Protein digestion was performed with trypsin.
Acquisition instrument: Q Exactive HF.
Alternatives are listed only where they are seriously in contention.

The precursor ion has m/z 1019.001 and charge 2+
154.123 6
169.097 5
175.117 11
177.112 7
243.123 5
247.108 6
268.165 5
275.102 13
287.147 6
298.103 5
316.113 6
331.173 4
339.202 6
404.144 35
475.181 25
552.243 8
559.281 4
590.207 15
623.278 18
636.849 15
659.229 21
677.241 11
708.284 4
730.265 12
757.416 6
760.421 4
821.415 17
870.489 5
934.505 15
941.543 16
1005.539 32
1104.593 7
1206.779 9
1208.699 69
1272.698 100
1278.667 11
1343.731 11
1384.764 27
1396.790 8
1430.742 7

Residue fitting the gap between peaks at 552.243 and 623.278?
Spacing 71.035 -> alanine (A), residue mass 71.037.

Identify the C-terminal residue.
Arginine [R].

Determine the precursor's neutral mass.
Subtract 1.00728 from the m/z and multiply the result by 2: 2035.987 Da.

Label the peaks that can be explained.
y1 175.12, y4 552.24, y5 623.28, y6 821.42, y7 934.51, y8 1005.54, y9 1104.59, y11 1272.70, y11^2+ 636.85, y12 1343.73, y13 1430.74, y5-CH4SO 559.28, y6-CH4SO 757.42, y8-CH4SO 941.54, y11-CH4SO 1208.70, b2-NH3 275.10, b3-NH3 404.14, b4-NH3 475.18, b5-NH3 590.21, b6-NH3 677.24, int(AP) 169.10, int(PAV) 268.17, int(EAD-H2O) 298.10, int(EAD) 316.11, int(APAV) 339.20

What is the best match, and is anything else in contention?
QYEADSAPAVALK[+70.0419]ATM[+15.9949]ER
Match confidence: 0.90
Other contenders: nothing close

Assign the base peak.
Peak at m/z 1272.698, assigned y11: the last 11 residues (PAVALKATMER), charge 1+.

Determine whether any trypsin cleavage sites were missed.
None.

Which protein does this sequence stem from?
Photosystem I reaction center subunit III, chloroplastic (PSAF, P12356), residues 93 to 110.